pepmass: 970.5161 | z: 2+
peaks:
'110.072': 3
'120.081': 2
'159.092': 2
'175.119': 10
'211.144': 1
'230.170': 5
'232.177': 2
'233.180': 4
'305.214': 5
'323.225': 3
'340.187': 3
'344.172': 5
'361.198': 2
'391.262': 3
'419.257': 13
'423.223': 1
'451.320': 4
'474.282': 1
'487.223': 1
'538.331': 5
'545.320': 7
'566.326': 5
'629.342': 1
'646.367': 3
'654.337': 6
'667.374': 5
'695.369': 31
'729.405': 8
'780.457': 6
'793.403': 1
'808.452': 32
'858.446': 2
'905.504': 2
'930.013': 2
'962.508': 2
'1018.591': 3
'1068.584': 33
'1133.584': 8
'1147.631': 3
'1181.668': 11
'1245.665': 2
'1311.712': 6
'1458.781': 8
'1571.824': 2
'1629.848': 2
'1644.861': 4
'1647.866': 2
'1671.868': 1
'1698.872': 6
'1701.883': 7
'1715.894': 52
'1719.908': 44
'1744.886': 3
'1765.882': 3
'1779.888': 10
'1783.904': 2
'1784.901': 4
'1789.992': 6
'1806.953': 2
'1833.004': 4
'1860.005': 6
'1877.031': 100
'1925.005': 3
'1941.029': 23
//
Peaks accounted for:
mz,ion
175.119,y1 +R
361.198,y2 +W
474.282,y3 +L
545.320,y4 +A
646.367,y5 +T
793.403,y6 +M(ox)
1245.665,y10
419.257,b1 +(tmtpro)-N
566.326,b2 +F
695.369,b3 +E
808.452,b4 +I
905.504,b5 +P
1018.591,b6 +L
1147.631,b7 +E
344.172,y2-17
629.342,y5-17
729.405,y6-64
858.446,y7-64
1068.584,y9-64
1181.668,y10-64
391.262,a1
538.331,a2
667.374,a3
780.457,a4
340.187,internal EIP
487.223,internal PLEM(ox)
120.081,imm. F
159.092,imm. W
305.214,cleaved tag
Proposed peptide: (tmtpro)-NFEIPLEM(ox)TALWR - confident
Modified residues: a TMTpro tag on the N-terminus and oxidation on M8 | Elemental formula: C83[13C]7H139N19[15N]2O24S | Calculated mass: 1939.0198 Da | Error: -1.1 ppm | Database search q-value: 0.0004 | Precursor neutral mass: 1939.018 Da

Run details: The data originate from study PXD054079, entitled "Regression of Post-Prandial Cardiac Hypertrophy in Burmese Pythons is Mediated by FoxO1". Organism(s): Python bivittatus. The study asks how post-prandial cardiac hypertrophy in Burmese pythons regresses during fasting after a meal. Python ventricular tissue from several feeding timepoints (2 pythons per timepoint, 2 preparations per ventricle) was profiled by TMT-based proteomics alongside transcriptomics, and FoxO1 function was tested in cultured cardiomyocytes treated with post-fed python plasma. Sample conditions: material: heart ventricle tissue; mixed: pooled feeding timepoints (TMT multiplex). The digest was prepared with trypsin. Instrument | Q Exactive HF-X. These are deconvoluted peaks, so an ion of higher charge, the precursor included, can appear at its 1+ m/z.